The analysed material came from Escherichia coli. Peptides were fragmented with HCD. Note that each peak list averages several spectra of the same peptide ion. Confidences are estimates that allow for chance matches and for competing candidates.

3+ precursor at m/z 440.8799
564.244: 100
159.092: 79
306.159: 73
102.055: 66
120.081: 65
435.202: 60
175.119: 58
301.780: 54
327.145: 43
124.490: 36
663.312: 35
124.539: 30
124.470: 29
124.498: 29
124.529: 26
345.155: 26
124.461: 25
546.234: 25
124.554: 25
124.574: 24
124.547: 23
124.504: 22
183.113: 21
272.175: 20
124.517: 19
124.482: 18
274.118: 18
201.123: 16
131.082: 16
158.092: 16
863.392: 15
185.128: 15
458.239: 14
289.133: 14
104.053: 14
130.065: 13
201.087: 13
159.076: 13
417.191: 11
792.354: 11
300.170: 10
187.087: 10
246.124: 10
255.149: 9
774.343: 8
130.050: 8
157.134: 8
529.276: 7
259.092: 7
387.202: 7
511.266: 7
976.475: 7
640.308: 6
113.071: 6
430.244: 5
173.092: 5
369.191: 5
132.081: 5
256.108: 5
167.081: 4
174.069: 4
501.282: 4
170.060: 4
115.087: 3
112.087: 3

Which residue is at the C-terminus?
Residue: arginine (R).

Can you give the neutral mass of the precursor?
It is 1319.618 Da, since (m/z − 1.00728) × 3 gives that value.

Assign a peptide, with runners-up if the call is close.
ASWLAEVEEMR, very strong, 99%

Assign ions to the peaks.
{"y(1)+": 175.119, "y(2)+": 306.159, "y(3)+": 435.202, "y(4)+": 564.244, "y(5)+": 663.312, "y(6)+": 792.354, "y(7)+": 863.392, "y(8)+": 976.475, "b(2)+": 159.076, "b(3)+": 345.155, "b(4)+": 458.239, "b(5)+": 529.276, "y(1)-NH3+": 158.092, "y(2)-NH3+": 289.133, "y(3)-H2O+": 417.191, "y(4)-H2O+": 546.234, "y(6)-H2O+": 774.343, "b(3)-H2O+": 327.145, "b(5)-H2O+": 511.266, "b(6)-H2O+": 640.308, "a(2)+": 131.082, "a(4)+": 430.244, "a(5)+": 501.282, "internal-LA-CO": 157.134, "internal-AE-CO": 173.092, "internal-LA": 185.128, "internal-AE": 201.087, "internal-SW-CO": 246.124, "internal-SW-H2O": 256.108, "internal-EE": 259.092, "internal-WL-CO": 272.175, "internal-SW": 274.118, "internal-WL": 300.170, "internal-SWL-H2O": 369.191, "internal-SWL": 387.202, "imm E": 102.055, "imm M": 104.053, "imm R-NH3": 112.087, "imm W": 159.092}

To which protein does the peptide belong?
Aromatic-amino-acid aminotransferase (tyrB, P04693), residues 306 to 316.

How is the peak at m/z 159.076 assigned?
m/z 159.076 represents b(2)+, namely the first 2 residues (AS), charge 1+.